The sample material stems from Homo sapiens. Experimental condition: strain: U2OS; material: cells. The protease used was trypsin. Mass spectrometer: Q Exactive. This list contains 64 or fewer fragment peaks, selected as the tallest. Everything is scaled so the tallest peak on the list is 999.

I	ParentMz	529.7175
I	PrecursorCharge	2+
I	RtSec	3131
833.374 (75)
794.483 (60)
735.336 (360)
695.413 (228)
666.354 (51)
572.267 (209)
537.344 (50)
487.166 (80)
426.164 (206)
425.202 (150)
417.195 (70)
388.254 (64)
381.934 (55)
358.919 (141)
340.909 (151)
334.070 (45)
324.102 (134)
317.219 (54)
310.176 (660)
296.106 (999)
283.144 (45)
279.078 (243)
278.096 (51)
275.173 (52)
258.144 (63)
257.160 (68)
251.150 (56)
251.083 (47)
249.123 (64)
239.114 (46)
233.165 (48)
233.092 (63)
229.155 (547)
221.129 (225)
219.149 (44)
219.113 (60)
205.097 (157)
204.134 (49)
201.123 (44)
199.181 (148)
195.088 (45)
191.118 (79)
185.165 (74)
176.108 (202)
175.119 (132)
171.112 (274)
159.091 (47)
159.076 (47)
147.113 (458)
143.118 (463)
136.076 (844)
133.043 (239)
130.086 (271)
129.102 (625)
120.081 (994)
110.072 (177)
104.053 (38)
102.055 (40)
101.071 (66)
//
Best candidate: C[Carbamidomethyl]YYFDYK
How sure: 0.99
Modifications: carbamidomethylation on C1 | Monoisotopic mass: 1057.4215 Da | Precursor mass error: -1.0 ppm | Share of listed intensity explained: 56% | Order not shown by the fragments: C1-Y2
Peak assignments: 147.113 [y1 +K], 310.176 [y2 +Y], 425.202 [y3 +D], 572.267 [y4 +F], 735.336 [y5 +Y], 324.102 [b2 +C[Carbamidomethyl]Y], 487.166 [b3 +Y], 129.102 [y1-H2O], 130.086 [y1-NH3], 133.043 [a1], 296.106 [a2], 426.164 [int YFD], 120.081 [imm(F)], 136.076 [imm(Y)]